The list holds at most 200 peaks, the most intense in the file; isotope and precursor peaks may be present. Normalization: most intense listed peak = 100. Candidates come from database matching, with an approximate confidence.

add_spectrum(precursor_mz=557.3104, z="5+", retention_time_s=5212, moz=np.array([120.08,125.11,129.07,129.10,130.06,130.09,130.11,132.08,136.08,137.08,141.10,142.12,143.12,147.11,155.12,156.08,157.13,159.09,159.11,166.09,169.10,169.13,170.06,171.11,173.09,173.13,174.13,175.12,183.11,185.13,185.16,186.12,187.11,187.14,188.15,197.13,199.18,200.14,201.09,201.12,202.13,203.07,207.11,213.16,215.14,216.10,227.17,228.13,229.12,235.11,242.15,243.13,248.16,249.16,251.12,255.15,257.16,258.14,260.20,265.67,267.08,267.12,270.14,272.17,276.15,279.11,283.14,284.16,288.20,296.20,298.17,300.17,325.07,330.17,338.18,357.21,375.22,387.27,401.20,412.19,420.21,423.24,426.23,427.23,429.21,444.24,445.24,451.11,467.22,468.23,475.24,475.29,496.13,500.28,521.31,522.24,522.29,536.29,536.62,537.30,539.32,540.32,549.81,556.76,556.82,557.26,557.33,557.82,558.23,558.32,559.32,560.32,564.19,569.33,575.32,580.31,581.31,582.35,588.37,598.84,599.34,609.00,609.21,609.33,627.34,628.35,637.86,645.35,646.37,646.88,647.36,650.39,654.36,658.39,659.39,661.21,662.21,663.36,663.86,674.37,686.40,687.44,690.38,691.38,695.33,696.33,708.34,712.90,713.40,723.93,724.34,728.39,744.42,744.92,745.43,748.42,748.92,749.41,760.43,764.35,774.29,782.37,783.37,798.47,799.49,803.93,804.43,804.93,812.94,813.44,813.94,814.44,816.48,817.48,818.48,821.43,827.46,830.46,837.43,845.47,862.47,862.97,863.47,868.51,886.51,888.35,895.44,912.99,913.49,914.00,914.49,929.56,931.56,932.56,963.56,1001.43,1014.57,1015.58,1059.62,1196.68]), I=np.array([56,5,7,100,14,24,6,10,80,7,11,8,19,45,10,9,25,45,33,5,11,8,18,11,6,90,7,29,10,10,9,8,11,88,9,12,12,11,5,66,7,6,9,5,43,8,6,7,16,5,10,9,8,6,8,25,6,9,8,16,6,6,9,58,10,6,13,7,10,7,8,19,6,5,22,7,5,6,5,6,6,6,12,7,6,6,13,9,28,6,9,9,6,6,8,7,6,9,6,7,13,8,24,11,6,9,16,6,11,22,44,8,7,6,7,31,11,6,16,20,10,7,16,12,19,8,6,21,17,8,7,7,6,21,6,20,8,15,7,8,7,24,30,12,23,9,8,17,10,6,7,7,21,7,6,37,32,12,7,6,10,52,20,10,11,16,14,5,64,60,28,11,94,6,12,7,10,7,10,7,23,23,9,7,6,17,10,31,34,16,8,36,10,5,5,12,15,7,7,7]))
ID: AGKSTISVTLTVEAVEHQIKPAFVEK
ID confidence: 99%
Modifications: none | Formula: C125H208N32O39 | Share of listed intensity explained: 33% | Cleavages seen: 20 of 25 | Taxon: Mus musculus | Precursor neutral mass: 2781.516 Da | Order not fixed by the main ion series: A1-G2, S4-T5, I6-S7, T11-V12, P21-A22
Peak labels: 120.08: b3-H2O^2, 129.07: b2, 129.10: y1-H2O, 130.09: y1-NH3, 130.11: y1-H2O M+1, 147.11: y1, 257.16: b3, 258.14: y2-H2O, 276.15: y2, 330.17: int(TVE), 357.21: y3-H2O, 375.22: y3, 401.20: int(TVEA), 423.24: b9^2, 427.23: b5-H2O, 445.24: b5, 522.29: y4, 575.32: b17^3, 598.84: y10^2, 599.34: y10^2 M+1, 609.00: y16^3, 609.33: y16^3 M+1, 627.34: b7-H2O, 628.35: b7-H2O M+1, 645.35: b7, 654.36: y11-H2O^2, 663.36: y11^2, 663.86: y11^2 M+1, 690.38: y6, 691.38: y6 M+1, 712.90: y12^2, 713.40: y12^2 M+1, 744.42: b8, 745.43: b8 M+1, 748.42: y13^2, 748.92: y13^2 M+1, 749.41: y13^2 M+2, 803.93: y14-H2O^2, 804.43: y14-H2O^2 M+1, 804.93: y14-H2O^2 M+2, 812.94: y14^2, 813.44: y14^2 M+1, 813.94: y14^2 M+2, 814.44: y14^2 M+3, 817.48: a9, 818.48: y7, 827.46: b9-H2O, 845.47: b9, 862.47: b17^2, 862.97: b17^2 M+1, 863.47: b17^2 M+2, 912.99: y16^2, 913.49: y16^2 M+1, 914.00: y16^2 M+2, 914.49: y16^2 M+3, 931.56: y8, 932.56: y8 M+1, 1196.68: y10

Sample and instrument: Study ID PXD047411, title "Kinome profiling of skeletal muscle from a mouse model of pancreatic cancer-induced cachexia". Sampled organism(s): Mus musculus. Proteins were subjected to digestion with trypsin. The spectra come from Q Exactive HF, and fragmentation was by HCD.